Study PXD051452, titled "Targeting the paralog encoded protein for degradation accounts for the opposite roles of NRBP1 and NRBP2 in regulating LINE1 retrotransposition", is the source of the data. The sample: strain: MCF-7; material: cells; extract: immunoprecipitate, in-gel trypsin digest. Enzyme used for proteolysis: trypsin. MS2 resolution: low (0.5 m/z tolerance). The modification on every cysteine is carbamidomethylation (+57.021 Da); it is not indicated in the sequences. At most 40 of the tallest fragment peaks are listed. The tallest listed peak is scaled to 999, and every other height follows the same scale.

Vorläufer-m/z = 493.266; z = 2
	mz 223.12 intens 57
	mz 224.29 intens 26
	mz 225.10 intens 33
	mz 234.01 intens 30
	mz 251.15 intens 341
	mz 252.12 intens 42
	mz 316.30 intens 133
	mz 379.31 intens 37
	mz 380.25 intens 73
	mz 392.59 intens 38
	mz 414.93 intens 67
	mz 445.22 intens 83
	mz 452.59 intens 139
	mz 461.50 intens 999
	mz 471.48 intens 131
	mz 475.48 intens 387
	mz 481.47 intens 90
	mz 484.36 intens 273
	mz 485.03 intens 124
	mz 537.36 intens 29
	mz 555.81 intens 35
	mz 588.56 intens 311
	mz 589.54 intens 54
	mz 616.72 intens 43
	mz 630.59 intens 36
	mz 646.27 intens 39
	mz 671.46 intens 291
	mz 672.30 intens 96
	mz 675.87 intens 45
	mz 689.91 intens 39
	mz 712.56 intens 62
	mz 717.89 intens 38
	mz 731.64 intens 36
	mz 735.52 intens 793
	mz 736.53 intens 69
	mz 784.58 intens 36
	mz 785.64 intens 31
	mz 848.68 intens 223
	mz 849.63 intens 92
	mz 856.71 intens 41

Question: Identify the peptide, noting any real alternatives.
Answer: HLM[+15.9949]ITAQR
Certainty: high, 95%
Lower-ranked matches: none found

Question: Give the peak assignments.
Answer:
- y6, 735.52
- y4, 475.48
- b2, 251.15
- y5, 588.56
- prec-H2O(2+), 484.36
- y7, 848.68
- y7 isotope, 849.63
- b3-H2O, 380.25
- y6 isotope, 736.53
- y5 isotope, 589.54

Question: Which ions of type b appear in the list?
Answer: b2.

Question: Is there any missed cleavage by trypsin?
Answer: There are none.

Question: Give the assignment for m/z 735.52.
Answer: Peak at m/z 735.52, assigned y6: the last 6 residues (MITAQR), charge 1+.